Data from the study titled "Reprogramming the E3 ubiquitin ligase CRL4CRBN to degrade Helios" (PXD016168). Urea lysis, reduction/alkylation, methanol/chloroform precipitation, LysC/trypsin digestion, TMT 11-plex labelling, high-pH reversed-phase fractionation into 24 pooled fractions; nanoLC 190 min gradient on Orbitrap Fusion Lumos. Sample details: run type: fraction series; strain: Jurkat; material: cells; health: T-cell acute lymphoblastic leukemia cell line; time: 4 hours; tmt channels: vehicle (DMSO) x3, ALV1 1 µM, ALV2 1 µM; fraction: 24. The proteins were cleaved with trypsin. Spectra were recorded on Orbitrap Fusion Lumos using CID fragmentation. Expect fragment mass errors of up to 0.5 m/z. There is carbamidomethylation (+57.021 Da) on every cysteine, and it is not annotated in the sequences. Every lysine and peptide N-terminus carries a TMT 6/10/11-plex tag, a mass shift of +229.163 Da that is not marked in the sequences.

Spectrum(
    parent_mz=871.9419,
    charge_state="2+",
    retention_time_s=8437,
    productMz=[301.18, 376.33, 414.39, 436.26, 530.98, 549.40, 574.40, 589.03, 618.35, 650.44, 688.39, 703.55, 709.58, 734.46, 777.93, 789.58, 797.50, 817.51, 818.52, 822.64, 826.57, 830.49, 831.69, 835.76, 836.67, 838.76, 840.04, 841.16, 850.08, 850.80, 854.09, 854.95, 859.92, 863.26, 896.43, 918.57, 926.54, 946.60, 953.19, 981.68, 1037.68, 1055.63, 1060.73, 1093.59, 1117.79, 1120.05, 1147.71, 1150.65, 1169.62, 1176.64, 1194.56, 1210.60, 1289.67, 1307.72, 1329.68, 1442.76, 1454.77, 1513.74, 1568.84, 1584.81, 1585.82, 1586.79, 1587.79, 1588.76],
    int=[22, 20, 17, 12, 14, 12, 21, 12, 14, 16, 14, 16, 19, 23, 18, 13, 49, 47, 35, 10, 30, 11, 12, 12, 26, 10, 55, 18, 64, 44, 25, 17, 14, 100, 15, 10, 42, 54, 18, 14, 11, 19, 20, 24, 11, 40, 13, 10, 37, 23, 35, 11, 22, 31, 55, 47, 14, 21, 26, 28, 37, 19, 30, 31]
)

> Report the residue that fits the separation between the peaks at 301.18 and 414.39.
With a residue mass of 113.08, leucine or isoleucine (L/I) matches the gap of 113.21.

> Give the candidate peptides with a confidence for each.
ALCNEEFTIFNR (0.99)

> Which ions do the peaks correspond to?
436.26 [y3], 549.40 [y4], 650.44 [y5], 797.50 [y6], 926.54 [y7], 1055.63 [y8], 1169.62 [y9], 1329.68 [y10], 1442.76 [y11], 301.18 [b1], 414.39 [b2], 574.40 [b3], 688.39 [b4], 817.51 [b5], 946.60 [b6], 1093.59 [b7], 1194.56 [b8], 1307.72 [b9], 1454.77 [b10], 1568.84 [b11], 1176.64 [b8-H2O], 1289.67 [b9-H2O], 918.57 [a6], 863.26 [p-H2O^2+]

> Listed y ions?
y3, y4, y5, y6, y7, y8, y9, y10 and y11.